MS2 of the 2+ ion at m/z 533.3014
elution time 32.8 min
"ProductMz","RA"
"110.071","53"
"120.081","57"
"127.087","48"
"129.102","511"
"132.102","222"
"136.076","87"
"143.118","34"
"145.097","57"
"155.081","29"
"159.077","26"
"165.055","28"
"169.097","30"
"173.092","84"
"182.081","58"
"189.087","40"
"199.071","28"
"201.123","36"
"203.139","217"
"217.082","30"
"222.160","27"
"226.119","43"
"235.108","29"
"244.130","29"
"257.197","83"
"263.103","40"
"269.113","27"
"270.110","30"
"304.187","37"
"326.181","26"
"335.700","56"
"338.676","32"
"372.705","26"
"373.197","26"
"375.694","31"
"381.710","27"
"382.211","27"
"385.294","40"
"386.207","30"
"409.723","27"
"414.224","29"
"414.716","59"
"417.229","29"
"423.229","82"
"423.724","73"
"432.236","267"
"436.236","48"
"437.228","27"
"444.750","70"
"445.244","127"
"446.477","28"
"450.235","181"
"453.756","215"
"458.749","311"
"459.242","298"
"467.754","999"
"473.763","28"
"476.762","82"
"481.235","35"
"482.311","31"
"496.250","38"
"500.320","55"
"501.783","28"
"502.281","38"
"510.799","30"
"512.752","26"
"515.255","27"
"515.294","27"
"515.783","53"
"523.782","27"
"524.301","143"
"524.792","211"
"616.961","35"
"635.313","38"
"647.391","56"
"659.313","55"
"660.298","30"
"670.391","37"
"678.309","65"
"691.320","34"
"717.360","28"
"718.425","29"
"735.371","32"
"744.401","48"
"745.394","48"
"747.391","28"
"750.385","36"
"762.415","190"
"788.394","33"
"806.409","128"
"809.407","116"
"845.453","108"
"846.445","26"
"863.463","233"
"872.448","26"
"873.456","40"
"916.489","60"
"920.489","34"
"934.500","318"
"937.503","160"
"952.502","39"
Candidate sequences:
* KKKDFDTAL, very high, 99%
Formula: C48H80N12O15
Theoretical neutral mass: 1064.5866 Da
Error: +1.5 ppm
Intensity explained: 60%
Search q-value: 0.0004
Peaks accounted for: 132.102 is y1 | 203.139 is y2 | 304.187 is y3 | 809.407 is y7 | 937.503 is y8 | 257.197 is b2 | 385.294 is b3 | 500.320 is b4 | 647.391 is b5 | 762.415 is b6 | 381.710 is b6(2+) | 863.463 is b7 | 432.236 is b7(2+) | 934.500 is b8 | 467.754 is b8(2+) | 482.311 is b4-H2O | 744.401 is b6-H2O | 745.394 is b6-NH3 | 372.705 is b6-H2O(2+) | 373.197 is b6-NH3(2+) | 845.453 is b7-H2O | 846.445 is b7-NH3 | 423.229 is b7-H2O(2+) | 423.724 is b7-NH3(2+) | 916.489 is b8-H2O | 458.749 is b8-H2O(2+) | 459.242 is b8-NH3(2+) | 524.301 is prec-H2O(2+) | 524.792 is prec-NH3(2+) | 145.097 is internal TA-CO | 155.081 is internal TA-H2O | 173.092 is internal TA | 189.087 is internal DT-CO | 199.071 is internal DT-H2O | 217.082 is internal DT | 235.108 is internal DF-CO | 244.130 is internal KD | 263.103 is internal DF | 120.081 is imm. F

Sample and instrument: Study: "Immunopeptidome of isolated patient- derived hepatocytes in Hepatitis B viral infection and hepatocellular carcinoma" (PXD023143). The sample derives from Homo sapiens. The sample: extract: HLA-I bound peptides (immunoprecipitation). The peptides were not produced by a protease digestion step. Fragmentation: HCD; instrument: Orbitrap Fusion Lumos.